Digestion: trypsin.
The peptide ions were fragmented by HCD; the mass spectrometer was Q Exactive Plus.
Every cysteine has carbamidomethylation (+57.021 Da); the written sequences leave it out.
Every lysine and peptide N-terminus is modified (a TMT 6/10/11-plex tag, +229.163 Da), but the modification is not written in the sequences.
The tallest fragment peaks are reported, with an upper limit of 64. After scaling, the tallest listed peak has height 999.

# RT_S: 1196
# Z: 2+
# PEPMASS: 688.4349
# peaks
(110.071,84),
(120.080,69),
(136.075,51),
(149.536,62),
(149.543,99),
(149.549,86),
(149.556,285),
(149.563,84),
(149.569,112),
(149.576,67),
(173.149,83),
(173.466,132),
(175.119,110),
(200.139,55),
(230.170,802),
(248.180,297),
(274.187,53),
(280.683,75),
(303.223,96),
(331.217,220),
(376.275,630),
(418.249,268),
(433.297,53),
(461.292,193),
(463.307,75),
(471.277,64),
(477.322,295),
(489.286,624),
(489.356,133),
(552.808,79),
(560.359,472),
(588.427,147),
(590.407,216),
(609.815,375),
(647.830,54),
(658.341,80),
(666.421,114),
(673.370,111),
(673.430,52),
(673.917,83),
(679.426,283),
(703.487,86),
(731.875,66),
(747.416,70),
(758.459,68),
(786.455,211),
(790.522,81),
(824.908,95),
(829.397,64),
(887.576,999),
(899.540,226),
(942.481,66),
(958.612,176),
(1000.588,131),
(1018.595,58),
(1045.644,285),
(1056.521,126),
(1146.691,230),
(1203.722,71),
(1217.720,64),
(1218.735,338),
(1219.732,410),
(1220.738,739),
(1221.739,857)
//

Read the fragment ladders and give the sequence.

Precursor m/z = 688.4349, charge = 2+, neutral mass = 1374.855 Da.

The y series goes from the C-terminus, and its starting value is water plus a proton (19.018):
y1 376.275: +357.257 = K(+229.16)
y2 477.322: +101.047 = T
y3 590.407: +113.085 = L/I
y4 703.487: +113.080 = L/I
y5 790.522: +87.035 = S
y6 887.576: +97.054 = P
y7 958.612: +71.036 = A
y8 1045.644: +87.032 = S
From the last y ion to the intact peptide (MH+): 330.22 = T with the terminal +229.16

b ladder as read from the N-terminus, with a proton (1.007) as the base:
b1 331.217: +330.210 = T with the terminal +229.16
b2 418.249: +87.032 = S
b3 489.286: +71.037 = A
b5 673.370: +184.084 = a mass that would fit P + S
b6 786.455: +113.085 = L/I
b7 899.540: +113.085 = L/I
b8 1000.588: +101.048 = T
MH+ less water exceeds the last b ion by 357.26, corresponding to K(+229.16)

TSAPSLLTK is the matched peptide, and its calculated mass is 1374.849 Da. The masses do not tell L from I, so that choice is not read from the ladders.

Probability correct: 90%
Assignments: 230.170 cleaved tag, 303.223 a1, 331.217 b1, 376.275 y1, 418.249 b2, 461.292 a3, 471.277 b3-H2O, 477.322 y2, 489.286 b3, 590.407 y3, 673.370 b5, 679.426 precursor-H2O++, 703.487 y4, 758.459 a6, 786.455 b6, 790.522 y5, 887.576 y6, 899.540 b7, 958.612 y7, 1000.588 b8, 1045.644 y8